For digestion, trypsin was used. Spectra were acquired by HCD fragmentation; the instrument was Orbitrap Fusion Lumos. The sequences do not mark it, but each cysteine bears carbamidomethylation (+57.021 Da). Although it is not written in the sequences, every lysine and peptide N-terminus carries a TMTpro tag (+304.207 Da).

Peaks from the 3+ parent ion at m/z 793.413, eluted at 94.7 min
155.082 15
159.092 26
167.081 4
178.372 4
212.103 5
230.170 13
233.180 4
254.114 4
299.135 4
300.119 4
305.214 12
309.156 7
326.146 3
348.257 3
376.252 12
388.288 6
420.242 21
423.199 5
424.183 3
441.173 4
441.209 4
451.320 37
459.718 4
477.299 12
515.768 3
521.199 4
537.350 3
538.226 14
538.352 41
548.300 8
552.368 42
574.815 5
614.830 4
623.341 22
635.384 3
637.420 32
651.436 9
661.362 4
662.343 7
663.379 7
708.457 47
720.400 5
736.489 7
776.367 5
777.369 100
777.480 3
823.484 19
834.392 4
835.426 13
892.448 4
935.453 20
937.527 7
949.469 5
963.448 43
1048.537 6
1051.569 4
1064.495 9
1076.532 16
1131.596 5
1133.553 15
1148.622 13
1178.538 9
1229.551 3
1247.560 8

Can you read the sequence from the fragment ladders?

For the precursor at m/z 793.413 in charge state 3+, the neutral mass is 2377.217 Da.

Start at 19.018 (water plus a proton) and follow the y series from the C-terminus:
y1 451.320: +432.302 = K(+304.21)
y2 552.368: +101.048 = T
y3 651.436: +99.068 = V
y4 708.457: +57.021 = G
y5 823.484: +115.027 = perhaps D
y6 937.527: +114.043 = N
y7 1051.569: +114.042 = N
y8 1148.622: +97.053 = P
MH+ - last y ion: 1229.60 = a gap of unknown composition

b ions read from the N-terminal end; the starting point is a proton (1.007):
b1 420.242: +419.235 = D with the terminal +304.21
b2 548.300: +128.058 = Q
b3 662.343: +114.043 = N
b4 777.369: +115.026 = D
b5 963.448: +186.079 = W
b6 1076.532: +113.084 = L/I
b7 1133.553: +57.021 = G

Joining the ladders at b 1133.553 and y 1148.622: 97.06 = P

Combined: DQNDWLGPPNN{115.027}GVTK. These steps give only the mass of each gap. Any L could be I.

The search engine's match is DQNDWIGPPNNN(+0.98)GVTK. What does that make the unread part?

Gap 115.027 -> N(+0.98) (115.027)
The whole peptide comes to 2377.216 Da, against 2377.217 measured.

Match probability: 99%
Labelled peaks:
155.08  int. GP
159.09  Imm-W
212.10  int. PN
305.21  whole tag
309.16  int. PPN
326.15  int. PNN
420.24  b1
423.20  int. PPNN
441.17  int. PNNN(+0.98)
451.32  y1
538.23  int. PPNNN(+0.98)
548.30  b2
552.37  y2
574.82  y8 2+
614.83  y9-NH3 2+
623.34  y9 2+
651.44  y3
662.34  b3
708.46  y4
777.37  b4
823.48  y5
935.45  a5
937.53  y6
963.45  b5
1048.54  a6
1051.57  y7
1076.53  b6
1131.60  y8-NH3
1133.55  b7
1148.62  y8